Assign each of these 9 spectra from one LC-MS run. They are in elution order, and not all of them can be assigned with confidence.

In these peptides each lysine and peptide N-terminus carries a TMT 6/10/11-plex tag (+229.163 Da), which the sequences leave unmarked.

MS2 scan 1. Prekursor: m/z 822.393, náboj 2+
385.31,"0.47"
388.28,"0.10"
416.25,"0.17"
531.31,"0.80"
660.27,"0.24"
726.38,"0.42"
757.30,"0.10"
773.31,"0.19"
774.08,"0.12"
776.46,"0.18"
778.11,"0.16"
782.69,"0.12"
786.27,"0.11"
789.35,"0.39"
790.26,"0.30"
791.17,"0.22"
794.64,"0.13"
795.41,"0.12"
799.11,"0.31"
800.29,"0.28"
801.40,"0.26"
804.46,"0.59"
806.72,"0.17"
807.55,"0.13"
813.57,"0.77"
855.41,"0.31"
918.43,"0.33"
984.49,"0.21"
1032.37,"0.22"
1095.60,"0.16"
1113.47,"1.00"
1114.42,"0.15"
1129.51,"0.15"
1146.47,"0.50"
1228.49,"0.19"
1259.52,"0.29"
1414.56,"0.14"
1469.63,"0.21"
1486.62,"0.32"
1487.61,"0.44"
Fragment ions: 385.31 y3 +E(-18.01)VR, 726.38 y6 +NNL, 855.41 y7 +E, 984.49 y8 +E, 1113.47 y9 +E, 1228.49 y10 +D, 416.25 b2 +GE, 531.31 b3 +D, 660.27 b4 +E, 789.35 b5 +E, 918.43 b6 +E, 1032.37 b7 +N, 1146.47 b8 +N, 1259.52 b9 +L, 1469.63 b11 +E(-18.01)V, 1129.51 b8-NH3, 388.28 a2, 813.57 prec-H2O++, 1114.42 y9 isotope
Proposed sequence: GEDEEENNLE(-18.01)VR - 0.85; alternatively other - 0.15

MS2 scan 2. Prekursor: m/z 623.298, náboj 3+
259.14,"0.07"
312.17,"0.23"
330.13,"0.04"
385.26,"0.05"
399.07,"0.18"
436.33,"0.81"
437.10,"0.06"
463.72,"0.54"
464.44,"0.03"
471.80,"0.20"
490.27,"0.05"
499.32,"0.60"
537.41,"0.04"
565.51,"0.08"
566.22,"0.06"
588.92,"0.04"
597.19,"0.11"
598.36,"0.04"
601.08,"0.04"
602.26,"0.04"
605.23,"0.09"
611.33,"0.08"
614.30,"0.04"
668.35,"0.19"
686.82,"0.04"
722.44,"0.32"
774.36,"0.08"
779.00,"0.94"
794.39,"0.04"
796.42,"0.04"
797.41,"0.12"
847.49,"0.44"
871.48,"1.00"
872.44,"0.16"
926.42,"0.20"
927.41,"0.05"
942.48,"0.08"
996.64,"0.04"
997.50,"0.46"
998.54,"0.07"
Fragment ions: 312.17 y3 +HVG, 611.33 y6 +DAI, 774.36 y7 +Y, 871.48 y8 +P, 436.33 y8++, 942.48 y9 +A, 471.80 y9++, 601.08 y11++ +EE, 597.19 b3 +M(+15.99)GY, 668.35 b4 +A, 797.41 b5 +E, 926.42 b6 +E, 463.72 b6++, 997.50 b7 +A, 499.32 b7++, 686.82 b10++ +PYD, 722.44 b11++ +A, 779.00 b12++ +I, 847.49 b13++ +H, 490.27 b7-H2O++, 598.36 b3 isotope, 872.44 y8 isotope, 927.41 b6 isotope, 998.54 b7 isotope
Proposed sequence: M(+15.99)GYAEEAPYDAIHVG - 0.99

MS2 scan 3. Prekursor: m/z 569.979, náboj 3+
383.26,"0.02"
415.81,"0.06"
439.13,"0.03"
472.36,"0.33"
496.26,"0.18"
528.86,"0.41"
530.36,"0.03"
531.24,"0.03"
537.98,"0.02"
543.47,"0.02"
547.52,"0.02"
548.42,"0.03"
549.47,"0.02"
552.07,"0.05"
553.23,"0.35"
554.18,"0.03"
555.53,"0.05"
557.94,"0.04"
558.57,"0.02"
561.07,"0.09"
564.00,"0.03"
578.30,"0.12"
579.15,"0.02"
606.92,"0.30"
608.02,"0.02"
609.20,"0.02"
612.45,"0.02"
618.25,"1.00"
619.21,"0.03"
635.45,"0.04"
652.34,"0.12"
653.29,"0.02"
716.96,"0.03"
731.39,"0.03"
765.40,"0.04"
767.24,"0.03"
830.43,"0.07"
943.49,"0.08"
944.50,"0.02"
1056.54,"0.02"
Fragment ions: 439.13 y3 +M(+31.99)TR, 496.26 y4 +G, 553.23 y5 +G, 652.34 y6 +V, 765.40 y7 +L, 383.26 y7++, 731.39 b5, 830.43 b6 +V, 943.49 b7 +I, 472.36 b7++, 1056.54 b8 +L, 528.86 b8++, 578.30 b9++ +V, 606.92 b10++ +G, 635.45 b11++ +G, 716.96 b12++ +M(+31.99), 554.18 y5 isotope, 653.29 y6 isotope, 944.50 b7 isotope
Proposed sequence: SDIGEVILVGGM(+31.99)TR - 0.90

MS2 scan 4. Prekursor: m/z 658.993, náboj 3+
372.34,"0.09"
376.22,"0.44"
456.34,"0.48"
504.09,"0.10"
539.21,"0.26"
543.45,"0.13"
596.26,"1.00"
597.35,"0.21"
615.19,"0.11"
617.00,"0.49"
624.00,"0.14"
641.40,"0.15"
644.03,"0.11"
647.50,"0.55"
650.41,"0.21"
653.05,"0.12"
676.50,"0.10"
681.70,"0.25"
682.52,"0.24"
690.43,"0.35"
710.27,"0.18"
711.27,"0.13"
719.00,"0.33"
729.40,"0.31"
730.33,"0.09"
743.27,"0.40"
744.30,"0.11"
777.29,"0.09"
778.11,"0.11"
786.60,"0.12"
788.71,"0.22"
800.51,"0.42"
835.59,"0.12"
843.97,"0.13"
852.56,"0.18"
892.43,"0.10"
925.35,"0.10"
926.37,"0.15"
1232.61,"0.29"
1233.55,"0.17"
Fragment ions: 376.22 y3 +SNR, 539.21 y4 +Y, 596.26 y5 +G, 743.27 y6 +F, 372.34 y6++, 624.00 y10++, 456.34 b2 +LI, 543.45 b3 +S, 729.40 b4 +W, 892.43 b5 +Y, 1232.61 b8 +DNE(-18.01), 617.00 b8++, 690.43 b9++ +F, 719.00 b10++ +G, 800.51 b11++ +Y, 843.97 b12++ +S, 653.05 prec-H2O+++, 597.35 y5 isotope, 730.33 b4 isotope, 744.30 y6 isotope, 1233.55 b8 isotope
Proposed sequence: LISWYDNE(-18.01)FGYSNR - 0.50; alternatively LISWYD(-18.01)NEFGYSNR - 0.40; alternatively other - 0.10

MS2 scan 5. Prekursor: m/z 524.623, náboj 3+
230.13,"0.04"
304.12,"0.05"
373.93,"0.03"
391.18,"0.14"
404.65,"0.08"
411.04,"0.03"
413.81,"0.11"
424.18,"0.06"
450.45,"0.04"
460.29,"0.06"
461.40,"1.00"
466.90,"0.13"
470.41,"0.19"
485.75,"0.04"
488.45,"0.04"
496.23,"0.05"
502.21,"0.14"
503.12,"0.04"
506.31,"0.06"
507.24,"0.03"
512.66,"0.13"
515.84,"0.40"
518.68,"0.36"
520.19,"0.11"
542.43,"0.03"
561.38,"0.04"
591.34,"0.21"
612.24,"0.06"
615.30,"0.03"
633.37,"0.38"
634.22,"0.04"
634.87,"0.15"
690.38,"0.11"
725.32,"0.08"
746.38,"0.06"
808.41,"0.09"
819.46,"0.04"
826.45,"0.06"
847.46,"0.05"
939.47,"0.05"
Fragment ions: 304.12 y2 +ER, 391.18 y3 +S, 520.19 y4 +E, 633.37 y5 +L, 746.38 y6 +L, 373.93 y6++, 847.46 y7 +T, 424.18 y7++, 612.24 b4, 725.32 b5 +L, 826.45 b6 +T, 413.81 b6++, 939.47 b7 +L, 470.41 b7++, 591.34 b9++ +LE, 634.87 b10++ +S, 502.21 y4-H2O, 615.30 y5-H2O, 808.41 b6-H2O, 461.40 b7-H2O++, 690.38 b11-H2O++, 518.68 prec-H2O+++, 503.12 y4-H2O isotope, 634.22 y5 isotope
Proposed sequence: EGD(-18.01)VLTLLESER - 0.60; alternatively E(-18.01)GDVLTLLESER - 0.30

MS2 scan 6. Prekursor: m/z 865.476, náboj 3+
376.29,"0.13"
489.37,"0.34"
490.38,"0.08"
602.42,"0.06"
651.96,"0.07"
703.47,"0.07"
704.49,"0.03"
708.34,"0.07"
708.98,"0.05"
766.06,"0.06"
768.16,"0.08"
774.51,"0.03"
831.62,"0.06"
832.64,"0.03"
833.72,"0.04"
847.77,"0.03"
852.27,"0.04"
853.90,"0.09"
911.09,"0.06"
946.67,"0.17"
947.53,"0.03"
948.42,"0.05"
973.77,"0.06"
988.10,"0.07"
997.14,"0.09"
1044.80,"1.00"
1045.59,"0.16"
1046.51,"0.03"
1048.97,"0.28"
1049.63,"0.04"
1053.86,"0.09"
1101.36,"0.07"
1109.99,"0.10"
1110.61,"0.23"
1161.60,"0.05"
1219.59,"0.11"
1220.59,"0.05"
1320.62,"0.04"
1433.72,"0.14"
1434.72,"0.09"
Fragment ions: 376.29 y1 +K, 489.37 y2 +L, 602.42 y3 +I, 703.47 y4 +T, 774.51 y5 +A, 831.62 y6 +G, 1161.60 y9 +TND, 948.42 b6, 1219.59 b9 +GDV, 1320.62 b10 +T, 1433.72 b11 +I, 768.16 b12++ +T, 911.09 b15++ +NDG, 997.14 b17++ +AT, 1053.86 b18++ +I, 1109.99 b19++ +L, 651.96 b10-H2O++, 708.34 b11-H2O++, 988.10 b17-H2O++, 946.67 b16++ or y7, 1044.80 b18-H2O++ or y18++, 490.38 y2 isotope, 704.49 y4 isotope, 832.64 y6 isotope, 1220.59 b9 isotope, 1434.72 b11 isotope
Proposed sequence: M(+31.99)LVDDIGDVTITNDGATILK - 0.80; alternatively other - 0.20

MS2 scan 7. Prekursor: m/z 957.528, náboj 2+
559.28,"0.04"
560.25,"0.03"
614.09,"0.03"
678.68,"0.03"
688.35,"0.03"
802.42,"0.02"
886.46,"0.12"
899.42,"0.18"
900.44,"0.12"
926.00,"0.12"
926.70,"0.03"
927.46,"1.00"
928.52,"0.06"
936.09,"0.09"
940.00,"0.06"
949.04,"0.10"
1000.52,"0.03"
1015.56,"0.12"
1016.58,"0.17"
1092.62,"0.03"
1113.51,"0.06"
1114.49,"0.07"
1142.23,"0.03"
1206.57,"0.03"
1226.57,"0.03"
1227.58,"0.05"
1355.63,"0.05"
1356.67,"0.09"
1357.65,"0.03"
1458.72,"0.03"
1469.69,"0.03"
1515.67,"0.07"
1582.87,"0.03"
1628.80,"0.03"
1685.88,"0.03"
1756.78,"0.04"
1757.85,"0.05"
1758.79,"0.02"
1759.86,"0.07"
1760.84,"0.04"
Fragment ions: 559.28 y5, 688.35 y6 +E, 1015.56 y9 +TLI, 1356.67 y12 +DED(-18.01), 802.42 b6, 899.42 b7 +D(-18.01), 1000.52 b8 +T, 1113.51 b9 +L, 1226.57 b10 +I, 1355.63 b11 +E, 900.44 b7 isotope, 1357.65 y12 isotope
Proposed sequence: GLGTDED(-18.01)TLIEILASR - 0.35; alternatively other - 0.65

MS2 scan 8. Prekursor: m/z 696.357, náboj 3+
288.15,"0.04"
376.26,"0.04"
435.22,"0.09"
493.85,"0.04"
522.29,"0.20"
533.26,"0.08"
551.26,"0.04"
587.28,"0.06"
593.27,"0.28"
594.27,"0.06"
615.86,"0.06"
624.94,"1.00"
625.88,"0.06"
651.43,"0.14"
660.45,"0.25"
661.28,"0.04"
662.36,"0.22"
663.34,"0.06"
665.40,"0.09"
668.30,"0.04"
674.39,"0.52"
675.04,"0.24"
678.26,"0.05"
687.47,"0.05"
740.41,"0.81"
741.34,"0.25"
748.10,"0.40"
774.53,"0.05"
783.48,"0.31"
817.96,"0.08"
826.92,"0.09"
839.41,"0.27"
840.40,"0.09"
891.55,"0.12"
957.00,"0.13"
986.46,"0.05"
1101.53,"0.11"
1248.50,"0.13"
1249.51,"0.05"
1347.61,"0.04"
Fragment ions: 288.15 y2 +IR, 435.22 y3 +F, 522.29 y4 +S, 593.27 y5 +A, 740.41 y6 +F, 839.41 y7 +V, 493.85 y8++ +M(+15.99), 533.26 b3 +FGV, 662.36 b4 +E, 1101.53 b8, 551.26 b8++, 1248.50 b9 +M(+15.99), 624.94 b9++, 1347.61 b10 +V, 674.39 b10++, 748.10 b11++ +F, 783.48 b12++ +A, 826.92 b13++ +S, 957.00 b15++ +FI, 615.86 b9-H2O++, 665.40 b10-H2O++, 774.53 b12-H2O++, 817.96 b13-H2O++, 891.55 b14-H2O++, 594.27 y5 isotope, 663.34 b4 isotope, 741.34 y6 isotope, 840.40 y7 isotope, 1249.51 b9 isotope
Proposed sequence: FGVEQDVD(-18.01)M(+15.99)VFASFIR - 0.65; alternatively FGVEQD(-18.01)VDM(+15.99)VFASFIR - 0.25

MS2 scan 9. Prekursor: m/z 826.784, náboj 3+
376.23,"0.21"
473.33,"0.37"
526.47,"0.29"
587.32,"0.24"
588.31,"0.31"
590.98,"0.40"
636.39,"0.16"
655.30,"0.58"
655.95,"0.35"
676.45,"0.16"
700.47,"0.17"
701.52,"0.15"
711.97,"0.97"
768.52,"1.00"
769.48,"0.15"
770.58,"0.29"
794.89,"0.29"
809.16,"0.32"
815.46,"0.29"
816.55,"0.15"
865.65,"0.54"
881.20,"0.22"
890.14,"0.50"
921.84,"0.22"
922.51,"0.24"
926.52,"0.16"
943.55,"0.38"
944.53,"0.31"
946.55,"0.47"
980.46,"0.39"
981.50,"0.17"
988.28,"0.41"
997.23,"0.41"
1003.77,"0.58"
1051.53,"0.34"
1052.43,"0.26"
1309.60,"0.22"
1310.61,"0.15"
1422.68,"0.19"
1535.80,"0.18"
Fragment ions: 376.23 y1 +K, 587.32 y3 +T(-18.01)Q, 700.47 y4 +I, 815.46 y5 +D, 943.55 y6 +Q, 921.84 y14++, 980.46 b6, 526.47 b7++ +A, 590.98 b8++ +E, 1309.60 b9 +E, 655.30 b9++, 1422.68 b10 +L, 711.97 b10++, 1535.80 b11 +I, 768.52 b11++, 890.14 b13++ +QD, 946.55 b14++ +I, 988.28 b15++ +T(-18.01), 926.52 y6-NH3, 881.20 b13-H2O++, 1051.53 b7 or y16++, 816.55 y5 isotope, 981.50 b6 isotope, 1310.61 b9 isotope
Proposed sequence: FYPEDVAEELIQDIT(-18.01)QK - 0.85; alternatively other - 0.15

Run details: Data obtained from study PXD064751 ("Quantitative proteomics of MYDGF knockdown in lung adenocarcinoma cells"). The sample was taken from Homo sapiens. The study examines which biological processes MYDGF regulates in lung cells, following its identification as a candidate regulator in EGFR wild-type lung adenocarcinoma. Cells from a normal lung fibroblast line, an EGFR wild-type and an EGFR-mutant adenocarcinoma line were treated with control or MYDGF siRNA and compared by TMT 6-plex proteomics. All six runs are strong cation exchange fractions of one pooled TMT mix. Protease used: trypsin. How were the spectra acquired? On Orbitrap Fusion Lumos, using CID. Fragment m/z values are accurate only to about 0.5.